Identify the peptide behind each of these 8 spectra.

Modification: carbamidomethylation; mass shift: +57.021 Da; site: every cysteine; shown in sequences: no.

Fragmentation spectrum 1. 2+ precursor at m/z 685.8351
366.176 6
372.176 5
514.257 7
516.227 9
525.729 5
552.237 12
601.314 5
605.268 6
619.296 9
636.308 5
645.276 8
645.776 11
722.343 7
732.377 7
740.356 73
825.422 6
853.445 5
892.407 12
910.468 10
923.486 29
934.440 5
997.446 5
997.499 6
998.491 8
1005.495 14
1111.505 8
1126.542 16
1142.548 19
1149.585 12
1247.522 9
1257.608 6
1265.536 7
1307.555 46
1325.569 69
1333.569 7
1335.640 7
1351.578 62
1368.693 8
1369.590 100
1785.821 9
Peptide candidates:
  VEHICIGSNWR (90%)
Mods: only the fixed ones | Chemical formula: C59H91N19O17S | Calculated monoisotopic mass: 1369.6561 Da | Precursor mass error: -0.3 ppm | Matched intensity: 11% | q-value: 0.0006 | Order not shown by the fragments: G7-R11
Peak identities: 1142.548 = y9, 1005.495 = y8, 892.407 = y7, 619.296 = y5, 732.377 = y6, 366.176 = b3, 636.308 = y10^2

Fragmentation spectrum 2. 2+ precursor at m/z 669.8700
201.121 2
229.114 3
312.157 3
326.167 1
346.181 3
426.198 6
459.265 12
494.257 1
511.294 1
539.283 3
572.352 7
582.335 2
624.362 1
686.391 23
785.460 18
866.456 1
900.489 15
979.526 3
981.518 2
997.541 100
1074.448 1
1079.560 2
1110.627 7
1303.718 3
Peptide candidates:
  DLLPDVNIIGNR (99%)
Mods: none | Chemical formula: C58H99N17O19 | Calculated monoisotopic mass: 1337.7303 Da | Precursor mass error: -3.6 ppm | Matched intensity: 93% | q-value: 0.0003 | Protein: Disintegrin and metalloproteinase domain-containing protein 7 (Adam7, O35227) | Residues: 321-332 | Species: Mus musculus | Order not shown by the fragments: D1-L2, G10-R12
Peak identities: 997.541 = y9, 686.391 = y6, 785.460 = y7, 900.489 = y8, 459.265 = y4, 1110.627 = y10, 572.352 = y5, 426.198 = internal-PDVN, 979.526 = y9-18, 229.114 = b2, 346.181 = y3, 312.157 = internal-PDV, 539.283 = internal-PDVNI, 201.121 = a2, 326.167 = internal-LPD

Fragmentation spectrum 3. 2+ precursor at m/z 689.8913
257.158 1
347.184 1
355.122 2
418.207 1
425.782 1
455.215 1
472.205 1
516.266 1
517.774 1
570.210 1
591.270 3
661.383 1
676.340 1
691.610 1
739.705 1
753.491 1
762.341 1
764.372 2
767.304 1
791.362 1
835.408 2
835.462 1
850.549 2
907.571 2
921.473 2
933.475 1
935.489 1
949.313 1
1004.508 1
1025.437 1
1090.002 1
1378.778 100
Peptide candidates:
  GREEGPPVVIVAR (90%)
Mods: none | Chemical formula: C60H103N19O18 | Calculated monoisotopic mass: 1377.7728 Da | Precursor mass error: -3.5 ppm | Matched intensity: 76% | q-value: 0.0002 | Protein: Collagen alpha-1(VII) chain (Col7a1, Q63870) | Residues: 671-683 | Species: Mus musculus | Order not shown by the fragments: R2-E4, P7-V9, I10-R13
Peak identities: 1378.778 = precursor, 921.473 = b9, 907.571 = y9, 850.549 = y8, 753.491 = y7, 661.383 = y12^2, 425.782 = y8^2

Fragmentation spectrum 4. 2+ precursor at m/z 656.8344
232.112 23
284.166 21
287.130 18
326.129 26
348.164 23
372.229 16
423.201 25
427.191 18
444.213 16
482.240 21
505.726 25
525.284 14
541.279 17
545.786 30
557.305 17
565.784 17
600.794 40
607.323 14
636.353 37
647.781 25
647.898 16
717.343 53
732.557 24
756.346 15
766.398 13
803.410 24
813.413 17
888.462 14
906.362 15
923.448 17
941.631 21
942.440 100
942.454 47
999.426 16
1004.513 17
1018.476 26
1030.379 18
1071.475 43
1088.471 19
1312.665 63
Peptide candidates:
  LKEPQCLPGDR (99%)
Mods: only the fixed ones | Chemical formula: C55H93N17O18S | Calculated monoisotopic mass: 1311.6605 Da | Precursor mass error: -4.8 ppm | Matched intensity: 33% | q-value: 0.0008 | Protein: Kinase (Itpkb, B2RXC2) | Residues: 480-490 | Species: Mus musculus | Order not shown by the fragments: L1-K2, P8-R11
Peak identities: 942.440 = y8, 1312.665 = precursor, 717.343 = y6, 1071.475 = y9, 423.201 = y7^2, 427.191 = y4-17, 557.305 = y5, 444.213 = y4

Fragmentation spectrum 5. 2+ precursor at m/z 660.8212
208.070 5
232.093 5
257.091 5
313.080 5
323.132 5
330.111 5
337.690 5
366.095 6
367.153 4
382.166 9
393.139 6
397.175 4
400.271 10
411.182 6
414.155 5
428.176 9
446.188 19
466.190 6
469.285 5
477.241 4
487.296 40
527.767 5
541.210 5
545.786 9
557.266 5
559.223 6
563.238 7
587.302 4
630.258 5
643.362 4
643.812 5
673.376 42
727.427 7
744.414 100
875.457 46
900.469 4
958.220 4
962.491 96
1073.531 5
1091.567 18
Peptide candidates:
  ETQSMAWSKPR (99%)
Mods: none | Chemical formula: C56H89N17O18S | Calculated monoisotopic mass: 1319.6292 Da | Precursor mass error: -1.0 ppm | Matched intensity: 72% | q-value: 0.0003 | Protein: Mitochondrial import inner membrane translocase subunit Tim23 (Timm23, Q9WTQ8) | Residues: 102-112 | Species: Mus musculus | Order not shown by the fragments: E1-T2, K9-R11
Peak identities: 744.414 = y6, 962.491 = y8, 875.457 = y7, 673.376 = y5, 487.296 = y4, 446.188 = b4, 400.271 = y3, 545.786 = y9^2, 428.176 = b4-18, 559.223 = b5-18, 630.258 = b6-18, 1073.531 = y9-17, 469.285 = y4-18, 587.302 = y10-18^2

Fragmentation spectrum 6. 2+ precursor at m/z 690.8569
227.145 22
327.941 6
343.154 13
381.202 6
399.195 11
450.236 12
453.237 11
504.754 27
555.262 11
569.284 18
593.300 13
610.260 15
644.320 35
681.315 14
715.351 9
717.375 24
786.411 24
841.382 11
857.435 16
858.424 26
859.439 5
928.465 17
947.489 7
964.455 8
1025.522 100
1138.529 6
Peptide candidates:
  AVGQPAAAAGHFQR (90%)
Mods: none | Chemical formula: C60H93N21O17 | Calculated monoisotopic mass: 1379.7058 Da | Precursor mass error: -4.8 ppm | Matched intensity: 54% | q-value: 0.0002 | Order not shown by the fragments: A1-Q4, G10-H11, F12-R14
Peak identities: 1025.522 = y10, 644.320 = y5, 504.754 = y10-17^2, 786.411 = y7, 928.465 = y9, 857.435 = y8, 450.236 = y3, 453.237 = b5, 715.351 = y6

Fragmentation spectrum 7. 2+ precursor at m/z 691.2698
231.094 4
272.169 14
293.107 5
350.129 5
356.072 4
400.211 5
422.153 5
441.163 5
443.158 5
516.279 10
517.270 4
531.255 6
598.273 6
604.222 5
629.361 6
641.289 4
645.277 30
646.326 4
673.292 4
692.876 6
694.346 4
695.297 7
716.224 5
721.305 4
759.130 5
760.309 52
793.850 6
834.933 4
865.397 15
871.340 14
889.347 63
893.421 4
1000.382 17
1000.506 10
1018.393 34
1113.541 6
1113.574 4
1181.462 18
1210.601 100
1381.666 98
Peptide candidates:
  EAYEEDDEEPR (99%)
Mods: none | Chemical formula: C56H80N14O27 | Calculated monoisotopic mass: 1380.5317 Da | Precursor mass error: -4.8 ppm | Matched intensity: 42% | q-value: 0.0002 | Protein: DnaJ homolog subfamily A member 4 (Dnaja4, Q9JMC3) | Residues: 379-389 | Species: Mus musculus | Order not shown by the fragments: E1-A2, D7-E9, P10-R11
Peak identities: 889.347 = y7, 760.309 = y6, 1018.393 = y8, 645.277 = y5, 1181.462 = y9, 1000.382 = y8-18, 272.169 = y2, 871.340 = y7-18, 604.222 = b5-18, 422.153 = internal-YEE

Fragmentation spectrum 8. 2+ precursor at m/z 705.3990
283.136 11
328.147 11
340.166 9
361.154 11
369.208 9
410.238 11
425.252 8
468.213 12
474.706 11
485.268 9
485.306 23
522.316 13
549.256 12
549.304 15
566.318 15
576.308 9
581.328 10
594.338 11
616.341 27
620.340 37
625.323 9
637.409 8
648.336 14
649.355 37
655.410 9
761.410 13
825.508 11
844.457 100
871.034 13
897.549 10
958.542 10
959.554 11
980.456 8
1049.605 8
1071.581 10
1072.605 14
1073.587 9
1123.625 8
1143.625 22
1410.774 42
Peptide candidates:
  IGPANLLDMPLGAK (90%)
Mods: none | Chemical formula: C63H108N16O18S | Calculated monoisotopic mass: 1408.7748 Da | Precursor mass error: +6.1 ppm | Matched intensity: 35% | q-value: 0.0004 | Protein: Fibrous sheath-interacting protein 2-like (Fsip2l, A2AF73) | Residues: 43-56 | Species: Mus musculus | Order not shown by the fragments: I1-G2, P3-A4, N5-L6, L7-D8, P10-K14
Peak identities: 844.457 = y8, 620.340 = y12^2, 616.341 = y6, 485.306 = y5, 549.304 = b6-17, 283.136 = internal-PAN, 1071.581 = y10

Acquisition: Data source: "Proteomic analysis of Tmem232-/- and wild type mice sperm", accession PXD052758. The sample under study is from Mus musculus. The peptides come from proteins digested with trypsin. Run on timsTOF Pro. These are deconvoluted peaks, so an ion of higher charge, the precursor included, can appear at its 1+ m/z.